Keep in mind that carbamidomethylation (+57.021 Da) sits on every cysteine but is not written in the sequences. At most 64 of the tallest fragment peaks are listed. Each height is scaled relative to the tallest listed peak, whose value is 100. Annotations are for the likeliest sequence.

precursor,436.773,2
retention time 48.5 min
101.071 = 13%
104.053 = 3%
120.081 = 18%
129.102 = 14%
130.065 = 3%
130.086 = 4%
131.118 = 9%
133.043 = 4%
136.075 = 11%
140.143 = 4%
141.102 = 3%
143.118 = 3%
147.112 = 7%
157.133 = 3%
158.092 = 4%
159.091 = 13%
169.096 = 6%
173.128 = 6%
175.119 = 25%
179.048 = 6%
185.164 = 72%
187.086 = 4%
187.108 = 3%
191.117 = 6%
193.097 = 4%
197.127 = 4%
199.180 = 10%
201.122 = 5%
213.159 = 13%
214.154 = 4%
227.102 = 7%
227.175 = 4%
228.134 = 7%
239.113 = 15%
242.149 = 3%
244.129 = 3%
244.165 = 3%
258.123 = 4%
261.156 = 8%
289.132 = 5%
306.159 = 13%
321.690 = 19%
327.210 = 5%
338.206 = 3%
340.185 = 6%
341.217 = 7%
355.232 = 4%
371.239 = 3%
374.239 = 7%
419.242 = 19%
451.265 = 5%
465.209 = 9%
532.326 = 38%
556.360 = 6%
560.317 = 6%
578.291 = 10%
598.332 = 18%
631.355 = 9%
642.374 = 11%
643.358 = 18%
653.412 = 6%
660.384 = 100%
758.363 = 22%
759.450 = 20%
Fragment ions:
y(5)	660.384
a(2)	185.164
y(4)	532.326
y(1)	175.119
y(6)	759.450
y(3)	419.242
y(5)-NH3	643.358
y(2)	306.159
b(2)	213.159
Q immonium	101.071
int(LL-CO)	199.180
b(3)	341.217
int(VQ)	228.134
y(2)-NH3	289.132
y(1)-NH3	158.092
int(QLL)	355.232
int(QL-CO)	214.154
int(LL)	227.175
int(QL)	242.149
M immonium	104.053
First choice: LVQLLMR, 99%
Modified residues: none
Intensity explained: 54%
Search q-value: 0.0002
From protein: Catenin beta-like (LOC116295444, A0A6P8I2I0)
Neutral mass: 871.531 Da

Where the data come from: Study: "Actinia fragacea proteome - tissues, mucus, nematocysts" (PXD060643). Sampled organism(s): Actinia fragacea. Recorded for this sample: material: nematocysts; extract: SDT buffer protein extract, trypsin digest. Digestion of the proteins employed trypsin. Analysis was carried out on Q Exactive HF.